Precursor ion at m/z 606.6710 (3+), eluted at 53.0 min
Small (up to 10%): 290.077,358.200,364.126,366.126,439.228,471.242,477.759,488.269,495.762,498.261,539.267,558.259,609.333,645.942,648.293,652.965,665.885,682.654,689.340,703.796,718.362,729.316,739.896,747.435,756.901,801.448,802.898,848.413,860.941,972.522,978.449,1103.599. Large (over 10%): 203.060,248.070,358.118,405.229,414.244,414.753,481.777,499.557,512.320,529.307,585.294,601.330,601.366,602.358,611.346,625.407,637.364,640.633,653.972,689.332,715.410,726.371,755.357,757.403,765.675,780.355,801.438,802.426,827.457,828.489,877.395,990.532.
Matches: {"IREILSDYLNLNNIK": "almost certain, 99%"}
PTMs: none | Chemical formula: C81H136N22O25 | Error: -7.4 ppm | Share of listed intensity explained: 45% | Cleavages seen: 7 of 14 | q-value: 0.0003 | Protein: Helicase ATP-binding domain-containing protein (NEF87_001046, A0ABY6HQD2) | Protein positions: 233-247 | Protein's organism: Candidatus Lokiarchaeum | Neutral mass: 1816.991 Da | Stretches of unproven order: I1-I4, S6-D7, N12-K15
Assignments: b7-18^2 405.229, y7^2 414.753, b8^2 495.762, b4 512.320, y5 601.366, b10^2 609.333, b5 625.407, b11^2 665.885, y6 715.410, b7 827.457, y7 828.489, b8-18 972.522, b8 990.532, b9 1103.599

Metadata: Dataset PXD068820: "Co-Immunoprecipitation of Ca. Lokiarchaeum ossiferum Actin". This one is from Candidatus Lokiarchaeum ossiferum. Mild formaldehyde crosslinking, detergent lysis, anti-Lokiactin or IgG magnetic-bead IP; on-bead LysC/trypsin digestion, C18 StageTips; nanoLC (Aurora C18, 60 min gradient) on timsTOF HT in DDA-PASEF mode; FragPipe label-free quantification. Conditions of this sample: material: formaldehyde-crosslinked cell lysate; treatment: anti-Lokiactin antibody pull-down; extract: immunoprecipitation, on-bead digest. The peptides result from digestion with trypsin. MS/MS acquired on timsTOF HT.